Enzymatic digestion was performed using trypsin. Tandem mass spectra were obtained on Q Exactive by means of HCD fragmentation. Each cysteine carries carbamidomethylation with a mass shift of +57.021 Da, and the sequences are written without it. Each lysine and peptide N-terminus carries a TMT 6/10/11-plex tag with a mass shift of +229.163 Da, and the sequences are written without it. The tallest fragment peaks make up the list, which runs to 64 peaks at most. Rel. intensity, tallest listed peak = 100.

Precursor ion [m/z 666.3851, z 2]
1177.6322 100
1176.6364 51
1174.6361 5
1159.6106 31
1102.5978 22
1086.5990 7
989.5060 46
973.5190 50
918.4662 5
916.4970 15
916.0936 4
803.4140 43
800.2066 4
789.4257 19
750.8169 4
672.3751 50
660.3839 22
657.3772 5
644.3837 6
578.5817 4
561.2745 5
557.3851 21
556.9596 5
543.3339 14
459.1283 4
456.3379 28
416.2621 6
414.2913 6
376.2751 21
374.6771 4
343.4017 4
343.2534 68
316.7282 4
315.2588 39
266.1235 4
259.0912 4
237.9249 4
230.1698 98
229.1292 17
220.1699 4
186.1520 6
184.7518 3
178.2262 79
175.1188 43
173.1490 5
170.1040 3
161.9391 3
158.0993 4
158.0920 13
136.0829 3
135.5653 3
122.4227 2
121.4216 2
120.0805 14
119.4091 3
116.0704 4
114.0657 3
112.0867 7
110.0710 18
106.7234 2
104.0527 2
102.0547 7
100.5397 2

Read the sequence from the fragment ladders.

Given a precursor m/z of 666.3851 and a charge of 2+, the neutral mass equals 1330.756 Da.

y-ion ladder, read starting at the C-terminus, from H2O plus a proton (19.018):
y1 175.1188: +156.1010 = R
y? 416.2621: +241.1433 = maybe L/I + Q; order not shown
y? 660.3839: +244.1218 = maybe F + P, or L/I + M; order not shown
y? 789.4257: +129.0418 = E
y? 918.4662: +129.0405 = E
y? 989.5060: +71.0398 = A
Subtract the last y ion from the whole peptide (MH+): 342.26 = L/I with the terminal +229.16

b ladder from the N-terminus, baseline proton = 1.007:
b1 343.2534: +342.2461 = L/I with the terminal +229.16
b2 414.2913: +71.0379 = A
b3 543.3339: +129.0426 = E
b4 672.3751: +129.0412 = E
b5 803.4140: +131.0389 = M
b6 916.4970: +113.0830 = L/I
b7 973.5190: +57.0220 = G
b8 1086.5990: +113.0800 = L/I
Subtract the last b ion from the whole peptide (MH+, less water): 227.15 = maybe A + R; order not shown

From b 1086.5990, y 175.1188 and the neutral mass: 71.05 = A

The matching sequence is LAEEMLGLAR, which has a calculated mass of 1330.748 Da. Telling L from I takes more than these masses.

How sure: high
Matched peaks: y1 175.1188, y4 416.2621, y6 660.3839, y7 789.4257, y8 918.4662, y9 989.5060, b1 343.2534, b2 414.2913, b3 543.3339, b4 672.3751, b5 803.4140, b6 916.4970, b7 973.5190, b8 1086.5990, y1-NH3 158.0920, y2-NH3 229.1292, a1 315.2588, a4 644.3837, p-H2O 2+ 657.3772, internal EE 259.0912, imm E 102.0547, imm M 104.0527, imm R-NH3 112.0867, tag ion 230.1698